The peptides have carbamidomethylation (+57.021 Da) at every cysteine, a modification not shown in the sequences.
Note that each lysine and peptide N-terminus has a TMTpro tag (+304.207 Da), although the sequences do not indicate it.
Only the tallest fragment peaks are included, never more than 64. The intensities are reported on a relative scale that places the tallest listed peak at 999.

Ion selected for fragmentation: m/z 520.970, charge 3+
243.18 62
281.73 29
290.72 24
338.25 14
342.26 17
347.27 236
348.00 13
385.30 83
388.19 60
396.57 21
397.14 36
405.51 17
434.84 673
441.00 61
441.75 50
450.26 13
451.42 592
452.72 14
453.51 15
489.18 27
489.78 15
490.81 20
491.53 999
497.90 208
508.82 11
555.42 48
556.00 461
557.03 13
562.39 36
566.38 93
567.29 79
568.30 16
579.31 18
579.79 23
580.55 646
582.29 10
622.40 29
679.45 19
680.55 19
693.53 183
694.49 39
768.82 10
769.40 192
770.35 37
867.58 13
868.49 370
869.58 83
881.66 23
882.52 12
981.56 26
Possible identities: {"GEMFVLEK": 0.99}
Mods: only the fixed ones | Chemical formula: C59[13C]14H119N11[15N]4O19S | Calculated monoisotopic mass: 1559.8878 Da | Matched intensity: 81% | Cleavages seen: 5 of 7 | Protein's organism: Mus musculus | Precursor neutral mass: 1559.888 Da | Stretches of unproven order: G1-M3
Peak assignments: y2++ (290.72) | y3++ (347.27) | b4++ (385.30) | b5++ (434.84) | y1 (451.42) | b6++ (491.53) | b7++ (556.00) | y2-H2O (562.39) | y2 (580.55) | b3 (622.40) | y3 (693.53) | y3 iso1 (694.49) | b4 (769.40) | b4 iso1 (770.35) | b5 (868.49) | b5 iso1 (869.58) | b6 (981.56)

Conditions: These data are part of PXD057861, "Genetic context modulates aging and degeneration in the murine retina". Sample organism: Mus musculus. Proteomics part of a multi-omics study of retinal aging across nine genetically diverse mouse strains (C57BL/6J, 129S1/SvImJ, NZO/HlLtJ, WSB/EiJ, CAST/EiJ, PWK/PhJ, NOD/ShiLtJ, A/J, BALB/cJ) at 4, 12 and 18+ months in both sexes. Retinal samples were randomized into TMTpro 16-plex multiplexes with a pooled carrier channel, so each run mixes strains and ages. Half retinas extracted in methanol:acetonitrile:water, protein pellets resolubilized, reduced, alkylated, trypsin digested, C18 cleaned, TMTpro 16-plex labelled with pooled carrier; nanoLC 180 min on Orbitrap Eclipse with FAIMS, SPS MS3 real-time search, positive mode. Sample conditions: material: retina; mixed conditions: nine mouse strains at 4, 12 and 18 months, both sexes, plus pooled carrier channel. Peptides were produced with trypsin as the protease. Acquired on Orbitrap Eclipse with CID. Fragment m/z values are accurate only to about 0.5.